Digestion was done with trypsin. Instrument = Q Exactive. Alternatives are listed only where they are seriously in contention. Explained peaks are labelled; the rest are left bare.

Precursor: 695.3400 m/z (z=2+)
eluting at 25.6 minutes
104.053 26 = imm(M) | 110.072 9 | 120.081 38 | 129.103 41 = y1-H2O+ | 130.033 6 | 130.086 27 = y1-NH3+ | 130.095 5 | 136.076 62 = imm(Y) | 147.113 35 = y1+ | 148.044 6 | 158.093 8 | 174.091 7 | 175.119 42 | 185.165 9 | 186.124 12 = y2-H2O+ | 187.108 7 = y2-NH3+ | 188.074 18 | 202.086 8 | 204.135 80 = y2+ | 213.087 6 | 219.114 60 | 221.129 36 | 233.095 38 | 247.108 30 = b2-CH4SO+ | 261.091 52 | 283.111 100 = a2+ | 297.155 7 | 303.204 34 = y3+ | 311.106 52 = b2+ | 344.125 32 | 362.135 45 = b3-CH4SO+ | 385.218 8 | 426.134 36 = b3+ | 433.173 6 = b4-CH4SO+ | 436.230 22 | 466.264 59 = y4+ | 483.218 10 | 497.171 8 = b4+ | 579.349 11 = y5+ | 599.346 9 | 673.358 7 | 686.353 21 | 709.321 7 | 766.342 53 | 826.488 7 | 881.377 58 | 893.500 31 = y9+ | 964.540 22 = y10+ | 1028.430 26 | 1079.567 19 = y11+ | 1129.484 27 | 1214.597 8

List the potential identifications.
#1 M[+15.9949]YDAGGTVIYVGK | 0.99

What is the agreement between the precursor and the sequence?
Theory gives m/z 695.3396; the error is then +0.6 ppm.

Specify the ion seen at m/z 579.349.
What appears at m/z 579.349 is y5+, namely the last 5 residues (IYVGK), charge 1+.